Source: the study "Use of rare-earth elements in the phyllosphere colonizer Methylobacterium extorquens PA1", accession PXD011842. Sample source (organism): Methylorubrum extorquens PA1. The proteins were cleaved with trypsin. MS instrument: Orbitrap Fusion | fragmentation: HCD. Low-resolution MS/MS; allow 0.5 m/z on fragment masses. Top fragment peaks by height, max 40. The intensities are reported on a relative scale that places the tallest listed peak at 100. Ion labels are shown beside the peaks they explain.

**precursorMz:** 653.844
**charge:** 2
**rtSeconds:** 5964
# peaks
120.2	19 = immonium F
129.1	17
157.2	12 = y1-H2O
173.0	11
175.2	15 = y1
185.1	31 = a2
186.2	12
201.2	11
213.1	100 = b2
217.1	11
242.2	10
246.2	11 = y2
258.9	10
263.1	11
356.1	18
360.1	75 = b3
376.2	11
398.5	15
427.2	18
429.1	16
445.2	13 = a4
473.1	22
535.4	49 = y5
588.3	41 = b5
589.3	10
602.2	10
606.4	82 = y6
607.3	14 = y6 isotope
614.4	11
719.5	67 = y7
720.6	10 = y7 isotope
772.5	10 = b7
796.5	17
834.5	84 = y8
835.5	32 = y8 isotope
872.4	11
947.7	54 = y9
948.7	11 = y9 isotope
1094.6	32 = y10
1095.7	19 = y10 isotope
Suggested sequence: PDFLDLAFAAAR (confidence 99%)
Mods: none; Elemental formula: C61H91N15O17; Monoisotopic mass: 1305.6717 Da; Residues whose order the peaks leave open: P1-D2, F8-A10